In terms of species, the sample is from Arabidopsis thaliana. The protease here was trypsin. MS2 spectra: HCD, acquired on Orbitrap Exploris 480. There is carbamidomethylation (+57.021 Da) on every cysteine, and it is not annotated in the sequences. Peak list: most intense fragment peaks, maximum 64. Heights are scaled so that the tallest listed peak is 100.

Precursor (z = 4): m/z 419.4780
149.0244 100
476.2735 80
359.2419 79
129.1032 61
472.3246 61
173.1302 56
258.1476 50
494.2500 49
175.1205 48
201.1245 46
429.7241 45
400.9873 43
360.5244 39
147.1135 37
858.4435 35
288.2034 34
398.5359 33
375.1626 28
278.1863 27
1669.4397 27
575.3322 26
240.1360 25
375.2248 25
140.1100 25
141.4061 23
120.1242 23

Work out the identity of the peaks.
129.1032 b2²⁺ | 147.1135 y1 | 258.1476 y2-H2O | 375.2248 y3 | 429.7241 b8²⁺ | 476.2735 y4 | 494.2500 b9²⁺ | 575.3322 y5 | 858.4435 b8

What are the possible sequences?
#1 KKTDAQADEIVTVEK: high, 99%

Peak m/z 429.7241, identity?
m/z 429.7241 is assigned as b8²⁺, that is, the first 8 residues (KKTDAQAD), charge 2+.

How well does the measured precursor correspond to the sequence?
theoretical_mz=419.4782; error=-0.4 ppm.

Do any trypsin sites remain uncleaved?
2 skipped, after K1 and K2.